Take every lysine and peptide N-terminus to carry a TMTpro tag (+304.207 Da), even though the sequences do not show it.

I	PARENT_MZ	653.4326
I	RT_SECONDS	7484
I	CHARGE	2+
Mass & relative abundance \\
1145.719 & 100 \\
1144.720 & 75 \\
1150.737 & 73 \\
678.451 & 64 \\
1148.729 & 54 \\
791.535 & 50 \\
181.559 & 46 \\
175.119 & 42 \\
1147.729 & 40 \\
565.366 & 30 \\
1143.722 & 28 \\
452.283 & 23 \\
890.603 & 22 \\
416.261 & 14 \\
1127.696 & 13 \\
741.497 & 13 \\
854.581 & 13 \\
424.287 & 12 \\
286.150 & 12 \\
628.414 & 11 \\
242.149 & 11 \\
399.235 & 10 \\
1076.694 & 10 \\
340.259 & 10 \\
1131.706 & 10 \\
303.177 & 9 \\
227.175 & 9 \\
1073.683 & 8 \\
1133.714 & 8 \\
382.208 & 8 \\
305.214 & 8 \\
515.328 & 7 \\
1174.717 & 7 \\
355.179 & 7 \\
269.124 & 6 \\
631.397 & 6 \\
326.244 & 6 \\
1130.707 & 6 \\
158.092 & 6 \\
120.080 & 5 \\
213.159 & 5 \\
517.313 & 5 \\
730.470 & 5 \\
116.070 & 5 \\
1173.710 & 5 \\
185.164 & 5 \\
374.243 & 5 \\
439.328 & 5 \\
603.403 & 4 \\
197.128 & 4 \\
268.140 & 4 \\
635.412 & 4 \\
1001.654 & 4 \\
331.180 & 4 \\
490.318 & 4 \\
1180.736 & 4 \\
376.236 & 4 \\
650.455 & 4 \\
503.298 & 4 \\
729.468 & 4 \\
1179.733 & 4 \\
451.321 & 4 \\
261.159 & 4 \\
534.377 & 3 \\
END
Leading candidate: FLLLVLQR
Confidence: secure
Other contenders: none in contention
PTMs: only the fixed ones
Formula: C57[13C]7H109N13[15N]2O13
Theoretical neutral mass: 1304.8505 Da
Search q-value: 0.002
Source protein: E3 ubiquitin-protein ligase UBR1 (UBR1, Q8IWV7)
Protein positions: 707-714
Neutral mass: 1304.851 Da
Fragment matches: 175.12 (y1) | 303.18 (y2) | 416.26 (y3) | 515.33 (y4) | 628.41 (y5) | 741.50 (y6) | 854.58 (y7) | 452.28 (b1) | 565.37 (b2) | 678.45 (b3) | 791.54 (b4) | 890.60 (b5) | 158.09 (y1-NH3) | 286.15 (y2-NH3) | 399.24 (y3-NH3) | 424.29 (a1) | 650.46 (a3) | 326.24 (internal LLV) | 340.26 (internal LLL) | 439.33 (internal LLLV) | 120.08 (imm F) | 305.21 (intact tag)

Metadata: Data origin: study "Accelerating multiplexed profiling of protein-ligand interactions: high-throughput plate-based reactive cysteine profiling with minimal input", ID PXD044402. The sample under study is from Homo sapiens. Experimental condition: strain: HEK293T; material: cell lysate; extract: DBIA-labelled cysteine peptides, streptavidin enrichment. The peptides result from digestion with trypsin. Acquisition: HCD on Orbitrap Eclipse.